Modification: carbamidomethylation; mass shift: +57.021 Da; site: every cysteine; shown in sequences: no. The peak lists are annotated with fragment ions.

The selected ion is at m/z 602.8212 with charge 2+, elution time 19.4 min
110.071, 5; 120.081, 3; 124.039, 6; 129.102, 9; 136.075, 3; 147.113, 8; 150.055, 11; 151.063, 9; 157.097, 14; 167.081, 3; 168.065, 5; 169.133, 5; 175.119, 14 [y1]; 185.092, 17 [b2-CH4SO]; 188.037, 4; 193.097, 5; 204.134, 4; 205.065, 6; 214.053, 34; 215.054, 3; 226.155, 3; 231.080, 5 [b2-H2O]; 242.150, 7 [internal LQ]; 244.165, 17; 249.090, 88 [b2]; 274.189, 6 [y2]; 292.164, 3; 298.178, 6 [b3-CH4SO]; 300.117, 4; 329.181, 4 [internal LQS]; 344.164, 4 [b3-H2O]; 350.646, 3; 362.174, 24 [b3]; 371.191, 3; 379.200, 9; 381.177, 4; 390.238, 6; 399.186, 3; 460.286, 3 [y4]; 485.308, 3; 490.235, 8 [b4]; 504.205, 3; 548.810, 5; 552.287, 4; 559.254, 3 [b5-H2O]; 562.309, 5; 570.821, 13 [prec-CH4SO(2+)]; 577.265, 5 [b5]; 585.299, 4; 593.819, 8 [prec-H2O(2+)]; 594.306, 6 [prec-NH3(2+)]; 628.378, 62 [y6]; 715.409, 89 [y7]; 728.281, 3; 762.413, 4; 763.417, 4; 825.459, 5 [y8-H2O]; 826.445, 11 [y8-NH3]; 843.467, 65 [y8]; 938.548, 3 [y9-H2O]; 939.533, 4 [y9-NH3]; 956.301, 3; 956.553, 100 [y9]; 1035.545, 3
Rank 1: TM[+15.9949]LQSPASVVR - firm, 99%
Modifications: oxidation on M2
Formula: C50H89N15O17S
Theoretical neutral mass: 1203.6282 Da
Share of listed intensity explained: 71%
Precursor neutral mass: 1203.628 Da

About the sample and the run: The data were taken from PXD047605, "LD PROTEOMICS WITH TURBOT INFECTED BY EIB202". Species sampled: Scophthalmus maximus. Turbot were injected intraperitoneally with PBS, live Edwardsiella piscicida EIB202, or inactivated EIB202 to test how immune stimulation changes the liver lipid droplet proteome. Liver lipid droplets were isolated 48 hours after injection and analysed by label-free quantitative proteomics. The sample: material: liver lipid droplets; time: 48 hours post-injection; treatment: PBS injection (control). Enzymatic digestion was performed using trypsin. Instrument = Q Exactive HF; fragmentation = HCD.